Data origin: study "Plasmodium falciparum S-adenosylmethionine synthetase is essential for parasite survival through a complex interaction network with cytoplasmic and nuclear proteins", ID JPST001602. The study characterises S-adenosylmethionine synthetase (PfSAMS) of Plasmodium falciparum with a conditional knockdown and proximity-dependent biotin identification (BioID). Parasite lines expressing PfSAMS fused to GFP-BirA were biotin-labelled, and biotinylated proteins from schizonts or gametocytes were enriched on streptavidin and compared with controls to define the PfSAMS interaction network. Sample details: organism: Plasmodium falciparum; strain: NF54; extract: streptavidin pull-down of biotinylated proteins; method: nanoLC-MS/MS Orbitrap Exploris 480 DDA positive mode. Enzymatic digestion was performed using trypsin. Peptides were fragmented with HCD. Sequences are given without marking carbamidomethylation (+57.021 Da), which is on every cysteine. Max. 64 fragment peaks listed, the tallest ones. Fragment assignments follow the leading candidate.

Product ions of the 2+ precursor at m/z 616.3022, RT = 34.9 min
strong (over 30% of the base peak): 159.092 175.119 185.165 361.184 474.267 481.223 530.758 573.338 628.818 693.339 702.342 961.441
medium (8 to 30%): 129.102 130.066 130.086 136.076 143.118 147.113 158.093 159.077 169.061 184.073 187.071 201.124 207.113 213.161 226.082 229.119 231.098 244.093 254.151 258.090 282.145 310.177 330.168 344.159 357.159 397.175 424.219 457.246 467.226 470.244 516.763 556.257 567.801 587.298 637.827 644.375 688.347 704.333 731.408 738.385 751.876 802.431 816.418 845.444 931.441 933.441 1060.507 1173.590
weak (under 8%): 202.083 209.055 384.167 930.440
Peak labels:
mz,ion
147.113,y1
802.431,y6
244.093,b2
129.102,y1-H2O
130.086,y1-NH3
226.082,b2-H2O
159.092,Imm-W
Potential peptides:
1. ENWWPCVIK - 90%
PTMs: only the fixed ones; Precursor error: +3.5 ppm; Intensity explained: 13%; Bond coverage: 3 of 8; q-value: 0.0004
Looks chimeric with: VLETHEDHVITEVLNSAVIGER, 4+, precursor 615.82. Ions: y1 175.119, b2 213.161, y3 361.184, y4 474.267, y5 573.338, y6 644.375, y7 731.408, y8 845.444, b8 961.441, b9 1060.507, b10 1173.590